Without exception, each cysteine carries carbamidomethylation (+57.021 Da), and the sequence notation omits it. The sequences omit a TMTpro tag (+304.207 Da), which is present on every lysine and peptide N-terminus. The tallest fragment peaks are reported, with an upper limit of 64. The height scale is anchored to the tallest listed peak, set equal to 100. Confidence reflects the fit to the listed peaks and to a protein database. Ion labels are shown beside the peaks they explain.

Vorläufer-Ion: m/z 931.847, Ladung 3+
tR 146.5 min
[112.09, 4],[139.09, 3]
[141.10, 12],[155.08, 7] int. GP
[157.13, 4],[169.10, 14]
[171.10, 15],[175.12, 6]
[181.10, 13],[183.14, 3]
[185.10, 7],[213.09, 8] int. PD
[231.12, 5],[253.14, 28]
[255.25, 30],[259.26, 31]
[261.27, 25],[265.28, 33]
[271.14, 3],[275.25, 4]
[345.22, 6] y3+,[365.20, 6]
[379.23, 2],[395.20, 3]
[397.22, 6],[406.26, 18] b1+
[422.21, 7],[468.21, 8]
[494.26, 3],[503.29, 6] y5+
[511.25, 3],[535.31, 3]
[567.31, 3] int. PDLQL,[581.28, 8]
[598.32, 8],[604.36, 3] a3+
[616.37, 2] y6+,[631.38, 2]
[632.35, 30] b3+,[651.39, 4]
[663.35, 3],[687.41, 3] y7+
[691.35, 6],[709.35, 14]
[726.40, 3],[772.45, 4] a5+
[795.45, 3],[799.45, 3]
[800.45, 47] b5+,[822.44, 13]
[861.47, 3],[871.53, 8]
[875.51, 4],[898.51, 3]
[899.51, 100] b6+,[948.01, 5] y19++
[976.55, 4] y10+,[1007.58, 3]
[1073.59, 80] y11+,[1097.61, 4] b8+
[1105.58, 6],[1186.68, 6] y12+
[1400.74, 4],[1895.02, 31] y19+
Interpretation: TPEPAVPTGPDLQLPTSTALGTLGR
Conf.: 0.99
Lower-ranked matches: none found
Theoretical neutral mass: 2792.5245 Da; Backbone bonds with an ion: 12 of 24; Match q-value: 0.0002

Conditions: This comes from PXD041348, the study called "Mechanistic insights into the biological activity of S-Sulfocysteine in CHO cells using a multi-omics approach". Material from Cricetulus griseus was analysed. Digestion of the proteins employed trypsin. Acquisition was done on timsTOF Pro.